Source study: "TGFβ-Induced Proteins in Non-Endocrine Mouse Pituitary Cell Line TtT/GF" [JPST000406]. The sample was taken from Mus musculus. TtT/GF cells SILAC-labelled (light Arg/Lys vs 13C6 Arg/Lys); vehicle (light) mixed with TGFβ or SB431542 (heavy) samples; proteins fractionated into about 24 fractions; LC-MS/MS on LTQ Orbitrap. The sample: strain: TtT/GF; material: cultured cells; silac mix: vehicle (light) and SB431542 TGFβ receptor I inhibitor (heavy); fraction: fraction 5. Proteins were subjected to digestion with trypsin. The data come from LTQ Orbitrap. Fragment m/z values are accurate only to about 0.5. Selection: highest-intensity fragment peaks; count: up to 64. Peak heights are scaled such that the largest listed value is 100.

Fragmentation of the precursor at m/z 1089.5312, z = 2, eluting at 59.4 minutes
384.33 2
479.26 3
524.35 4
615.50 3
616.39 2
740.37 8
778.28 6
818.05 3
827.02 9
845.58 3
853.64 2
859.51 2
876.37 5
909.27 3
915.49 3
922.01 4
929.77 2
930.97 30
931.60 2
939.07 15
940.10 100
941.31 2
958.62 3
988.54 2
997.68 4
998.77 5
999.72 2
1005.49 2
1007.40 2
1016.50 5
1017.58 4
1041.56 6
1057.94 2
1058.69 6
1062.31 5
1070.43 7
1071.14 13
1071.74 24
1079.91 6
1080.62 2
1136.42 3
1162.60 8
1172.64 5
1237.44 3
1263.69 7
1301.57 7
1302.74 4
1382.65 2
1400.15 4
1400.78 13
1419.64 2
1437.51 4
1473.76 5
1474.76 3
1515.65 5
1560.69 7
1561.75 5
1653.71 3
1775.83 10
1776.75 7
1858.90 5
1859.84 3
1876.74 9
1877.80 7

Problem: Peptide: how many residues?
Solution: Peptide length = 19 residues.

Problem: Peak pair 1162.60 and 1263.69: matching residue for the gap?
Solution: The residue matching the gap of 101.09 is threonine (T), residue mass 101.05.

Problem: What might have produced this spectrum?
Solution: IADPEHDHTGFLTEYVATR(+6)
Reliability: near certain

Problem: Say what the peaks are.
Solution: y5 (615.50), y7 (845.58), y8 (958.62), y10 (1162.60), y11 (1263.69), y12 (1400.78), y13 (1515.65), y14^2 (827.02), y16^2 (940.10), y17^2 (997.68), b7 (778.28), b8 (915.49), b9 (1016.50), y12-H2O (1382.65), y16-H2O^2 (930.97), precursor-H2O^2 (1080.62), b9+i (1017.58)

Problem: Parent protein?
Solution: Mitogen-activated protein kinase 3 (Mapk3, Q63844), residues 191 to 209.

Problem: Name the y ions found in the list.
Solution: y5, y7, y8, y10, y11, y12, y13, y14, y16 and y17.

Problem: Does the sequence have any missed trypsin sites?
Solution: None.

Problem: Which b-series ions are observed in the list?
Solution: b7, b8 and b9.